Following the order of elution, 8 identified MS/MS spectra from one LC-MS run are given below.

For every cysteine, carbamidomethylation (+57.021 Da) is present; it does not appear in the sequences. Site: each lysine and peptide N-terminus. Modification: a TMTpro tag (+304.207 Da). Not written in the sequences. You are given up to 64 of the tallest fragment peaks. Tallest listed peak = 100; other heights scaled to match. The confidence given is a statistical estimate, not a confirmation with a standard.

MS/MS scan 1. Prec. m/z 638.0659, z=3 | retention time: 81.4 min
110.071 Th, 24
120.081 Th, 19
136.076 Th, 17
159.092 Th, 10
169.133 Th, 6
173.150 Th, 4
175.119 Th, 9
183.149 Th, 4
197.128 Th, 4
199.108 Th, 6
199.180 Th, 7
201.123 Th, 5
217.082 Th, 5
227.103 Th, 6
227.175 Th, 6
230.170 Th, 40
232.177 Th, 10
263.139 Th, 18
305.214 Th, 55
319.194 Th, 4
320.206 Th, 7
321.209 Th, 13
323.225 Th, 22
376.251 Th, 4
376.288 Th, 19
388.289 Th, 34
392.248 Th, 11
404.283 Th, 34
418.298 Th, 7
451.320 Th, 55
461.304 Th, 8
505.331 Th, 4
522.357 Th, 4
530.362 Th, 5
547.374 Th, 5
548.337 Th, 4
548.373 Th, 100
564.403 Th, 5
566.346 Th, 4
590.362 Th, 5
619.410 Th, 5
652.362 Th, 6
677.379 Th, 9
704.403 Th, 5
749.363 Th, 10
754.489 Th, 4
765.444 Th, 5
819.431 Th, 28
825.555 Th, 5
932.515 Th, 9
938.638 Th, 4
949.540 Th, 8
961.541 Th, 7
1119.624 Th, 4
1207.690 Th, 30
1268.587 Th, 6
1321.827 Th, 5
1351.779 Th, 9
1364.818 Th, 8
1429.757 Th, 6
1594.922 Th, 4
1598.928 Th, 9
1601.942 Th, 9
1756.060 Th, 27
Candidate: VWNDLKPK, probability 0.99
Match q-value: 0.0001
Organism: Mus musculus
Measured neutral mass: 1911.176 Da
Stretches of unproven order: none
Peak labels: 548.373 is y(2) | 305.214 is intact tag | 451.320 is y(1) | 404.283 is b(1) | 819.431 is b(4) | 376.288 is a(1) | 159.092 is immonium W | 932.515 is b(5) | 1364.818 is b(6) | 530.362 is y(2)-H2O | 704.403 is b(3) | 590.362 is b(2)

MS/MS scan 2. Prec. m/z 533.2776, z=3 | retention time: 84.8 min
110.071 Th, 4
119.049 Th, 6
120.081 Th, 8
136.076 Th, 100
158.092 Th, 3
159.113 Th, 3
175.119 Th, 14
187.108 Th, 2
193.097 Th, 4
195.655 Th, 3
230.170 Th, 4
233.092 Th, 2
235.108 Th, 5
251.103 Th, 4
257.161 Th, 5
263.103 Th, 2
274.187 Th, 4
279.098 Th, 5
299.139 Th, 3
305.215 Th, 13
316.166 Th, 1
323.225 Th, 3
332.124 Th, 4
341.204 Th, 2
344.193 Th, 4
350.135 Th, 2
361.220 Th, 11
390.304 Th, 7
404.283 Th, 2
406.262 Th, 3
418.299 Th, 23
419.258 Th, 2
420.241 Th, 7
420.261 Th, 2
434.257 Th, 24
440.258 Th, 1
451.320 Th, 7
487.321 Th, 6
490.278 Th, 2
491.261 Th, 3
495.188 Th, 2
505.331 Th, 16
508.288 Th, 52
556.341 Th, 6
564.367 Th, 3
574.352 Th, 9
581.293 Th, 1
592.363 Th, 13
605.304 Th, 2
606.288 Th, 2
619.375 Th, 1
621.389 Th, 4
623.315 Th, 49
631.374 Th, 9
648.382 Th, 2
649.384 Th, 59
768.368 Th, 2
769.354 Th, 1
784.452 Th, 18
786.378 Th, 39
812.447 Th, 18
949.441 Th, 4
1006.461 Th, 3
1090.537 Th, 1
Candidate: LSSGYYDFSVR, probability 0.99
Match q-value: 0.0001
Organism: Mus musculus
Measured neutral mass: 1596.811 Da
Stretches of unproven order: none
Peak labels: 136.076 is immonium Y | 649.384 is b(4) | 508.288 is y(4) | 623.315 is y(5) | 786.378 is y(6) | 418.299 is b(1) | 784.452 is a(5) | 812.447 is b(5) | 505.331 is b(2) | 175.119 is y(1) | 592.363 is b(3) | 305.215 is intact tag | 361.220 is y(3) | 574.352 is b(3)-H2O | 631.374 is b(4)-H2O | 120.081 is immonium F | 390.304 is a(1) | 487.321 is b(2)-H2O | 279.098 is internal YD | 235.108 is internal FS | 257.161 is y(2)-NH3 | 621.389 is a(4) | 344.193 is y(3)-NH3 | 332.124 is internal DFS-H2O | 949.441 is y(7) | 251.103 is internal YD-CO | 274.187 is y(2) | 491.261 is y(4)-NH3 | 158.092 is y(1)-NH3 | 564.367 is a(3) | 159.113 is internal SV-CO | 1006.461 is y(8) | 263.103 is internal DF | 350.135 is internal DFS | 187.108 is internal SV | 490.278 is y(4)-H2O | 606.288 is y(5)-NH3 | 605.304 is y(5)-H2O | 768.368 is y(6)-H2O | 769.354 is y(6)-NH3 | 1090.537 is b(7)

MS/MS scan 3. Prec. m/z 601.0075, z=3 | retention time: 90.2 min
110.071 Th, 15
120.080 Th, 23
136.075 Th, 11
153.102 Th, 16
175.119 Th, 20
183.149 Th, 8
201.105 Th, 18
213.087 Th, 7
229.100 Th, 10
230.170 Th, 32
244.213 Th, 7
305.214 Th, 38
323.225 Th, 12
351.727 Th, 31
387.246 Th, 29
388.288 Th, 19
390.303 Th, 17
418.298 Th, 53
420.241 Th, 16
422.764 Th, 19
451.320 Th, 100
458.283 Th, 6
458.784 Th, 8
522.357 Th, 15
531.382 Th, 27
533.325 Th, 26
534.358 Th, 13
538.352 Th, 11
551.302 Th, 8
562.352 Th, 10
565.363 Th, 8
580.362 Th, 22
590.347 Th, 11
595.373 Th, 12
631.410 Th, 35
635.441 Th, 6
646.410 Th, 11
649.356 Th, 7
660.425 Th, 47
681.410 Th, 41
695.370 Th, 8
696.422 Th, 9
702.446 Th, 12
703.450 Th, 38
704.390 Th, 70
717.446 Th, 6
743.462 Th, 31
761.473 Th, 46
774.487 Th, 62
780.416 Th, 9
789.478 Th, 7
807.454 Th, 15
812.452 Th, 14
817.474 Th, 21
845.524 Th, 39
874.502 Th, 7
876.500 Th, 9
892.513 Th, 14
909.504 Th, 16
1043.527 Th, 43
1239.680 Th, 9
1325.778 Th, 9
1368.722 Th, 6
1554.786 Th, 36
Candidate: IIETMPMTEK, probability 0.99
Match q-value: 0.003
Organism: Mus musculus
Measured neutral mass: 1800.001 Da
Stretches of unproven order: none
Peak labels: 451.320 is y(1) | 418.298 is b(1) | 660.425 is b(3) | 761.473 is b(4) | 681.410 is y(3) | 305.214 is intact tag | 743.462 is b(4)-H2O | 531.382 is b(2) | 580.362 is y(2) | 390.303 is a(1) | 909.504 is y(5) | 812.452 is y(4) | 892.513 is b(5) | 562.352 is y(2)-H2O | 874.502 is b(5)-H2O

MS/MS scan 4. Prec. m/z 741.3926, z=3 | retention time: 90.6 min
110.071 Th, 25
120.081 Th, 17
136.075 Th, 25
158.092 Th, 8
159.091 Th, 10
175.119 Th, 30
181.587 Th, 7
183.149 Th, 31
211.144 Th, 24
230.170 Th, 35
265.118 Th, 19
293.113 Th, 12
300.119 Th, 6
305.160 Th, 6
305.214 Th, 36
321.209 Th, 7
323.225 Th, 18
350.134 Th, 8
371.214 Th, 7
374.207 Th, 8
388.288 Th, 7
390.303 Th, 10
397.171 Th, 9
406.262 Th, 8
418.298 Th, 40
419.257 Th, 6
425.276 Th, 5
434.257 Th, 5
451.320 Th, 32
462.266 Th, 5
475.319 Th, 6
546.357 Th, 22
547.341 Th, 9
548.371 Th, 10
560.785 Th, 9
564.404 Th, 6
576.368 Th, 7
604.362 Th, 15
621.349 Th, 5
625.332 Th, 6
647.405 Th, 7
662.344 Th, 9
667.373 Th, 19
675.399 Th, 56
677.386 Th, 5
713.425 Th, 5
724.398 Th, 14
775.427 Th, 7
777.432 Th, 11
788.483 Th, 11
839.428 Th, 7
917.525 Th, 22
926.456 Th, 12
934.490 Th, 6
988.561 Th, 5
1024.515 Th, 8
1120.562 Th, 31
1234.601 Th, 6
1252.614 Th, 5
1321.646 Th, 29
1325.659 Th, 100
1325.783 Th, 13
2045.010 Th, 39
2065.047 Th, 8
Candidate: LQELEANPPSDVYLSSR, probability 0.99
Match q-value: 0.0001
Organism: Mus musculus
Measured neutral mass: 2221.156 Da
Stretches of unproven order: L14-S16
Peak labels: 675.399 is b(3) | 418.298 is b(1) | 305.214 is intact tag | 1120.562 is y(10) | 175.119 is y(1) | 136.075 is immonium Y | 546.357 is b(2) | 917.525 is b(5) | 724.398 is y(6) | 926.456 is y(8) | 788.483 is b(4) | 390.303 is a(1) | 560.785 is y(10)^2+ | 397.171 is internal PPSD | 158.092 is y(1)-NH3 | 839.428 is y(7) | 647.405 is a(3) | 1234.601 is y(11) | 300.119 is internal PSD | 625.332 is y(5) | 462.266 is y(4) | 988.561 is b(6)

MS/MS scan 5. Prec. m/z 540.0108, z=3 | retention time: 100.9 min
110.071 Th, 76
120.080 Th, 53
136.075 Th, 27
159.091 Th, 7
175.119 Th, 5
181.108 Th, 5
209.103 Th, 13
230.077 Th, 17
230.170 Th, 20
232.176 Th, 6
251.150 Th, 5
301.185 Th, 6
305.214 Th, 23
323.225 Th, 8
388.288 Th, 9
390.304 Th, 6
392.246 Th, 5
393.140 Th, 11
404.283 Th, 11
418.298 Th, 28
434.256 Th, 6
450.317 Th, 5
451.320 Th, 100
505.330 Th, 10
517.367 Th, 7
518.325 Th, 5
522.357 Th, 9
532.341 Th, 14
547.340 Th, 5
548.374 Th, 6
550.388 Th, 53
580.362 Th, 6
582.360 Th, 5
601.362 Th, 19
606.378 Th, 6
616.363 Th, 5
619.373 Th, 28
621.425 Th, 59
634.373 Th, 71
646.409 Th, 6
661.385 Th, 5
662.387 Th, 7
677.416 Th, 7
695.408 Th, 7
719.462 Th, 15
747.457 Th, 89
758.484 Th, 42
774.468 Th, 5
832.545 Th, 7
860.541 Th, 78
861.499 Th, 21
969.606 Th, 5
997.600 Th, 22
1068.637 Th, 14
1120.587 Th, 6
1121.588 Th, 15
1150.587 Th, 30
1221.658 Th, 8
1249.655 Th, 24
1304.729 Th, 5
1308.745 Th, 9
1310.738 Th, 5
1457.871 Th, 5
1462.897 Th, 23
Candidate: LSELLHAVK, probability 0.99
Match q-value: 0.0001
Organism: Mus musculus
Measured neutral mass: 1617.011 Da
Stretches of unproven order: none
Peak labels: 451.320 is y(1) | 747.457 is b(4) | 860.541 is b(5) | 110.071 is immonium H | 634.373 is b(3) | 621.425 is y(3) | 550.388 is y(2) | 758.484 is y(4) | 418.298 is b(1) | 305.214 is intact tag | 997.600 is b(6) | 719.462 is a(4) | 1068.637 is b(7) | 209.103 is internal HA | 505.330 is b(2) | 832.545 is a(5) | 606.378 is a(3) | 390.304 is a(1) | 616.363 is b(3)-H2O | 969.606 is a(6) | 251.150 is internal LH | 181.108 is internal HA-CO

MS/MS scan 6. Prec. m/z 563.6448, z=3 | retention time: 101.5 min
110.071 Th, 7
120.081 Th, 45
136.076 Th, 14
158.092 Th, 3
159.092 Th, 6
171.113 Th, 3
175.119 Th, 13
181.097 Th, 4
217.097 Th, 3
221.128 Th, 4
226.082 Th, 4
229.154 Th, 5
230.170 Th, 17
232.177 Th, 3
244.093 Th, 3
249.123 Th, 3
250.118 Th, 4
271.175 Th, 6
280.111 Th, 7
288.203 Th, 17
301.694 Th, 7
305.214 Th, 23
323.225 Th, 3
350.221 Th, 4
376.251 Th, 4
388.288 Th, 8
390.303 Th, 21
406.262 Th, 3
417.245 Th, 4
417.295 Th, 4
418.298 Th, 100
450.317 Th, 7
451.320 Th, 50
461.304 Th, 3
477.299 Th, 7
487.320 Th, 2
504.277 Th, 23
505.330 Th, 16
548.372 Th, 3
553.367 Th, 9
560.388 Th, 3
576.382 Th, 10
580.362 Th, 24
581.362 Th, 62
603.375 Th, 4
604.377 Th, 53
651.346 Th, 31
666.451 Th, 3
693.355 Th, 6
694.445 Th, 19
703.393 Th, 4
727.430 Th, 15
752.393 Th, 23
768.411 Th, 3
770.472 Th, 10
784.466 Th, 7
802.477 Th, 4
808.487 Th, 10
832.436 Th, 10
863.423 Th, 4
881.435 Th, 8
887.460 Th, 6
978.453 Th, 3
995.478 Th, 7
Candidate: LYLNETFSELR, probability 0.99
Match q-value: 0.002
Organism: Mus musculus
Measured neutral mass: 1687.913 Da
Stretches of unproven order: none
Peak labels: 418.298 is b(1) | 581.362 is b(2) | 120.081 is immonium F | 651.346 is y(5) | 504.277 is y(4) | 305.214 is intact tag | 752.393 is y(6) | 390.303 is a(1) | 694.445 is b(3) | 288.203 is y(2) | 136.076 is immonium Y | 175.119 is y(1) | 808.487 is b(4) | 553.367 is a(2) | 881.435 is y(7) | 995.478 is y(8) | 271.175 is y(2)-NH3 | 863.423 is y(7)-H2O | 417.245 is y(3) | 221.128 is internal TF-CO | 226.082 is internal NE-H2O | 249.123 is internal TF | 158.092 is y(1)-NH3 | 666.451 is a(3) | 244.093 is internal NE | 978.453 is y(8)-NH3

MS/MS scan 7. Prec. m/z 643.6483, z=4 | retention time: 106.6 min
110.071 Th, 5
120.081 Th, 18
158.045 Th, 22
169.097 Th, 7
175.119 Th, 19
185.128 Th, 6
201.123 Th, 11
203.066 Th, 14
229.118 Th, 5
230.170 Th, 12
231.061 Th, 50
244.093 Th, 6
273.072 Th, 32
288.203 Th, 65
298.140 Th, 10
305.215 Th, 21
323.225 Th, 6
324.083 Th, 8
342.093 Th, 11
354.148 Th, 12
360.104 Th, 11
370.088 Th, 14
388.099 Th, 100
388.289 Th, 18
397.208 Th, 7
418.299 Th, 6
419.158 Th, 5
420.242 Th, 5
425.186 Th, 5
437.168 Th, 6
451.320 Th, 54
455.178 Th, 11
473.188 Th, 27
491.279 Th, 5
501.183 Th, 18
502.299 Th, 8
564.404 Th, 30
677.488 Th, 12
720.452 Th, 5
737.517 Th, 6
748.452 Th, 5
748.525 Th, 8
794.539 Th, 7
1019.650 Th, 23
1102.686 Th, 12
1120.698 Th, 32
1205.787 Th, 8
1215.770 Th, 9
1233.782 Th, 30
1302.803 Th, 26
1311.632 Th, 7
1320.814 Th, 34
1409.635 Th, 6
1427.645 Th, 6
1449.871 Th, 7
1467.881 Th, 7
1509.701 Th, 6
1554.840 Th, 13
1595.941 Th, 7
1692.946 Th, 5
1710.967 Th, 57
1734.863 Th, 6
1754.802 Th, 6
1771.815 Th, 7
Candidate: KGPQTLSFQDIALLK, probability 0.99
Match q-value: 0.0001
Organism: Mus musculus
Measured neutral mass: 2570.564 Da
Stretches of unproven order: P3-Q4
Peak labels: 1710.967 is b(10) | 451.320 is y(1) | 1320.814 is b(7) | 1120.698 is b(5) | 564.404 is y(2) | 1233.782 is b(6) | 1302.803 is b(7)-H2O | 1019.650 is b(4) | 305.215 is intact tag | 120.081 is immonium F | 1102.686 is b(5)-H2O | 677.488 is y(3) | 1215.770 is b(6)-H2O | 748.525 is y(4) | 1205.787 is a(6) | 1595.941 is b(9) | 1449.871 is b(8)-H2O | 1467.881 is b(8) | 794.539 is b(2) | 737.517 is b(1) | 1692.946 is b(10)-H2O

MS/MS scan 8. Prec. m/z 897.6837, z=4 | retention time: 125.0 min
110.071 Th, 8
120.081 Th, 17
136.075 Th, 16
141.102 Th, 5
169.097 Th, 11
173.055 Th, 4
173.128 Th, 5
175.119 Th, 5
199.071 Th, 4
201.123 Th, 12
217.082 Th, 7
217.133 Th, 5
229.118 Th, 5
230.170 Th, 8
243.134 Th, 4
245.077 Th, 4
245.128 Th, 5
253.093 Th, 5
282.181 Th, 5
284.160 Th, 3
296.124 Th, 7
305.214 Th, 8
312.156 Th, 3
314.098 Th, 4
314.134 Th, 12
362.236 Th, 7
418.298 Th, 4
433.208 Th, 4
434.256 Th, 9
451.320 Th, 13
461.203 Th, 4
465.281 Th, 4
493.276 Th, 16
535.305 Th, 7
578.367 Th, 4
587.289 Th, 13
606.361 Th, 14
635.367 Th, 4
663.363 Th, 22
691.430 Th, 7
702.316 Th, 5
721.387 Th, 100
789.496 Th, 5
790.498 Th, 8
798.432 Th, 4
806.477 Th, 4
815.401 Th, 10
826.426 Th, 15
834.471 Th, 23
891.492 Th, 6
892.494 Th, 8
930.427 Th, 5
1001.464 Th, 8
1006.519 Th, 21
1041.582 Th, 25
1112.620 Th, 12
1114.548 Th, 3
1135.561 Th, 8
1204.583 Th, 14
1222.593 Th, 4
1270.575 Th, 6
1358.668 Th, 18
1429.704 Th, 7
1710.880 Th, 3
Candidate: ETQYVDDDFPTDFPAIAPFLADIDTSHSR, probability 0.99
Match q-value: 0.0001
Measured neutral mass: 3586.706 Da
Stretches of unproven order: V5-D8, F9-F13, P14-I16, P18-F19, T25-S28
Peak labels: 663.363 is b(3) | 1358.668 is y(12) | 120.081 is immonium F | 136.075 is immonium Y | 826.426 is b(4) | 587.289 is y(5) | 314.134 is internal PTD | 815.401 is y(7) | 434.256 is b(1) | 110.071 is immonium H | 1001.464 is y(9) | 305.214 is intact tag | 1429.704 is y(13) | 296.124 is internal PTD-H2O | 535.305 is b(2) | 1270.575 is b(8) | 175.119 is y(1) | 282.181 is internal PAI | 930.427 is y(8) | 702.316 is y(6) | 635.367 is a(3) | 798.432 is a(4) | 461.203 is internal DFPT | 1710.880 is y(16) | 1114.548 is y(10)

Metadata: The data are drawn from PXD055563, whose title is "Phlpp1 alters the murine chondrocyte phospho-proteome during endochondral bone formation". This one is from Mus musculus. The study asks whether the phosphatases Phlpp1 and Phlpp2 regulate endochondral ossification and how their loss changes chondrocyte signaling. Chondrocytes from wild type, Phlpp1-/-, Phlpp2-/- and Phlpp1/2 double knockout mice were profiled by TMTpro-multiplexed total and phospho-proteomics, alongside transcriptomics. Sample details: material: chondrocytes; extract: total protein (unenriched); fraction: 08. Protease: trypsin. Spectra were acquired on Orbitrap Fusion Lumos.